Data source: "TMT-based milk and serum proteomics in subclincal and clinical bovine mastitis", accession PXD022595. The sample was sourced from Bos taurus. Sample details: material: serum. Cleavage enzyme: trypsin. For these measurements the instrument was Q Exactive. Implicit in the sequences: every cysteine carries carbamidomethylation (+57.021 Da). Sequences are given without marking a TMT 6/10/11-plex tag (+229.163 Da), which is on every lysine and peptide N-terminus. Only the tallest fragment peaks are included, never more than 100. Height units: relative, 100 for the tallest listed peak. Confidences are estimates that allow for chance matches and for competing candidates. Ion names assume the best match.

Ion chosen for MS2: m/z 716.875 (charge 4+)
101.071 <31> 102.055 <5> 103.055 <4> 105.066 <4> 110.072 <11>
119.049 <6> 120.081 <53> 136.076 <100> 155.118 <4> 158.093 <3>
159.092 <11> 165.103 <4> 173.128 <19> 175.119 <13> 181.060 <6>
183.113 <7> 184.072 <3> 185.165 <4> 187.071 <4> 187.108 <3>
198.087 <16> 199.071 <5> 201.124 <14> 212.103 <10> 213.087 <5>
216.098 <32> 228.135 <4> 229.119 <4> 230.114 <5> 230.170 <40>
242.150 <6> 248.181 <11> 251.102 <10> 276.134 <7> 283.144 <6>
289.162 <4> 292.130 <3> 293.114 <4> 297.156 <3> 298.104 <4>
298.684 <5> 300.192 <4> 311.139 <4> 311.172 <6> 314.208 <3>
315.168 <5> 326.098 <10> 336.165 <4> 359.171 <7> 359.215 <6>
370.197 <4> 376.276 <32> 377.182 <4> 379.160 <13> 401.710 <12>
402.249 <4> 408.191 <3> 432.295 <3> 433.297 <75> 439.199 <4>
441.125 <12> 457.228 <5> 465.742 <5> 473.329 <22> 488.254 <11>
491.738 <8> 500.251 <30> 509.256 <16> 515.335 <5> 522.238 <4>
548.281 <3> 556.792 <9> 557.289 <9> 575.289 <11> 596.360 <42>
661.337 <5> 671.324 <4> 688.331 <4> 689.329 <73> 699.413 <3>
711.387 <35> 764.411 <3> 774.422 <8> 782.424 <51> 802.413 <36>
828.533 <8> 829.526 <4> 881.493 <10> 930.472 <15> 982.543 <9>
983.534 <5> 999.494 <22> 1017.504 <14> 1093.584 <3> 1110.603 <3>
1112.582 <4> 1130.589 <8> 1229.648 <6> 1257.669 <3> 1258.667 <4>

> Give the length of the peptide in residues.
The peptide has 21 residues.

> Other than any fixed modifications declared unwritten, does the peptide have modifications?
No, nothing to report.

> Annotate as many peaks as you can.
376.276  y1 +K
433.297  y2 +G
596.360  y3 +Y
298.684  y3 2+
711.387  y4 +D
782.424  y5 +A
881.493  y6 +V
982.543  y7 +T
1110.603  y8 +Q
1257.669  y9 +F
359.215  b1 +E
488.254  b2 +E
575.289  b3 +S
689.329  b4 +N
802.413  b5 +L
930.472  b6 +Q
1017.504  b7 +S
1130.589  b8 +L
1229.648  b9 +V
764.411  y5-H2O
671.324  b4-H2O
999.494  b7-H2O
1112.582  b8-H2O
661.337  a4
774.422  a5
173.128  int(SL-CO)
183.113  int(SL-H2O)
187.071  int(AD)
187.108  int(VS)
198.087  int(QS-H2O)
201.124  int(SL)
212.103  int(QT-H2O)
216.098  int(QS)
228.135  int(NL)
230.114  int(QT)
242.150  int(LQ)
276.134  int(FQ)
283.144  int(YF-CO)
292.130  int(QY)
297.156  int(SNL-H2O)
300.192  int(SLV)
311.139  int(YF)
315.168  int(SNL)
359.171  int(FQT-H2O)
377.182  int(FQT)
379.160  int(SQY)
439.199  int(QYF)
101.071  imm. Q
102.055  imm. E
120.081  imm. F
136.076  imm. Y
230.170  intact tag
1258.667  y9 isotope

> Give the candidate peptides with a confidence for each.
1. EESNLQSLVSQYFQTVADYGK | confident

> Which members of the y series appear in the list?
y1, y2, y3, y4, y5, y6, y7, y8 and y9.